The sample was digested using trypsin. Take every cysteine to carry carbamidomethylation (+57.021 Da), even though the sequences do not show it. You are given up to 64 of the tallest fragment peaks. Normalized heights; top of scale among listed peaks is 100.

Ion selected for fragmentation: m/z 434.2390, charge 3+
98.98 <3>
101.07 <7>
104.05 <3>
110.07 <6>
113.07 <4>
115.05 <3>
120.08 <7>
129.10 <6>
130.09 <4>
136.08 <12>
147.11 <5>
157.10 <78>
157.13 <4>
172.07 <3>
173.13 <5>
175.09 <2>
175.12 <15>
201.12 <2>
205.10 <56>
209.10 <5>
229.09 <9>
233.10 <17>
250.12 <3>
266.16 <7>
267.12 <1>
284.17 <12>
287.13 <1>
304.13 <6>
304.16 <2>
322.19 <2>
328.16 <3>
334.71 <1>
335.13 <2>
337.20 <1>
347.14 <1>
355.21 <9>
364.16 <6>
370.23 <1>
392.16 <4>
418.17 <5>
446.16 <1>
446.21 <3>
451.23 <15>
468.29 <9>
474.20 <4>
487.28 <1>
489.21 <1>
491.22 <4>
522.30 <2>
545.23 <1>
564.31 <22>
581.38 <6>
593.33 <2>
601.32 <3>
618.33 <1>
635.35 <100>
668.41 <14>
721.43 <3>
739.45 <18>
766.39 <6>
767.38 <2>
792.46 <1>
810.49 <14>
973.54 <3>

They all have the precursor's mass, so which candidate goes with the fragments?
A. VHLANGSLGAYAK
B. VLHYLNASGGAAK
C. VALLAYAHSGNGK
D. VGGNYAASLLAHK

Choice D (VGGNYAASLLAHK). b and y ions matched to peaks: 3 for A, 2 for B, 2 for C and 16 for D.

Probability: 0.99
Fragment annotation: {"immonium H": 110.07, "a2": 129.10, "y1-NH3": 130.09, "immonium Y": 136.08, "y1": 147.11, "b2": 157.10, "int. GGN": 229.09, "y2-H2O": 266.16, "y2": 284.17, "int. LAH": 322.19, "b4": 328.16, "y6++": 334.71, "int. GNY": 335.13, "y3-H2O": 337.20, "y3": 355.21, "y7++": 370.23, "int. GGNY": 392.16, "y4": 468.29, "b5-NH3": 474.20, "y9++": 487.28, "b5": 491.22, "b6-NH3": 545.23, "y5": 581.38, "y12++": 601.32, "y6": 668.41, "y7-H2O": 721.43, "y7": 739.45, "y8": 810.49, "y9": 973.54}